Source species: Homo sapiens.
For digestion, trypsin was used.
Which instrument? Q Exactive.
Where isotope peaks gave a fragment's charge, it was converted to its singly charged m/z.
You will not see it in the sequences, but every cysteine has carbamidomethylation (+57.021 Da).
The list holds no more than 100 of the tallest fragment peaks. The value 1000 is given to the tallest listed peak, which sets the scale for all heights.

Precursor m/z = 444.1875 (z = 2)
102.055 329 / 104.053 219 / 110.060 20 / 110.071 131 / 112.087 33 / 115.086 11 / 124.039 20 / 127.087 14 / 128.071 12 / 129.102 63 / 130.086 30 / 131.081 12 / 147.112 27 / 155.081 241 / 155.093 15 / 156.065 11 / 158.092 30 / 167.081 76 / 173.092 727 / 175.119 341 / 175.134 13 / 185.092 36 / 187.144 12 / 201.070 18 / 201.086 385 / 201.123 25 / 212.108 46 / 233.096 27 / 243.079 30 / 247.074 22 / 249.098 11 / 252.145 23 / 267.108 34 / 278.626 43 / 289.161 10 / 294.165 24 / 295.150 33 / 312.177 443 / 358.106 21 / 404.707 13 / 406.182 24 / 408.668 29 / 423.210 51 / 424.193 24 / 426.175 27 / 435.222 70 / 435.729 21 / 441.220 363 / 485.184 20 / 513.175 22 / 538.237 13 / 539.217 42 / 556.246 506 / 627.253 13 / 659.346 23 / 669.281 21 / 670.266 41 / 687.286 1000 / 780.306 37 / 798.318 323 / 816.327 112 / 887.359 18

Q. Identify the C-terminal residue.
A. Arginine (R).

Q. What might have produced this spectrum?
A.
- AEMDEHR (prob. 99%)

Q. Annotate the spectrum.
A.
- imm(E), 102.055
- imm(M), 104.053
- imm(H), 110.071
- imm(R-NH3), 112.087
- y1-NH3, 158.092
- a2, 173.092
- y1, 175.119
- b2, 201.086
- internal-MD, 247.074
- internal-EH-H2O, 249.098
- internal-EH, 267.108
- y4++, 278.626
- y2-H2O, 294.165
- y2-NH3, 295.150
- y2, 312.177
- y6++, 408.668
- y3-H2O, 423.210
- y3-NH3, 424.193
- y3, 441.220
- internal-MDEH, 513.175
- y4-H2O, 538.237
- y4-NH3, 539.217
- y4, 556.246
- y5-H2O, 669.281
- y5-NH3, 670.266
- y5, 687.286
- y6-H2O, 798.318
- y6, 816.327
- prec, 887.359

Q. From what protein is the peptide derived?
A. Serine/threonine-protein kinase TAO1 (TAOK1, Q7L7X3), residues 487 to 493; it is shared, with other genes numbering 1.

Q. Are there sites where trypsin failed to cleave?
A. No missed sites.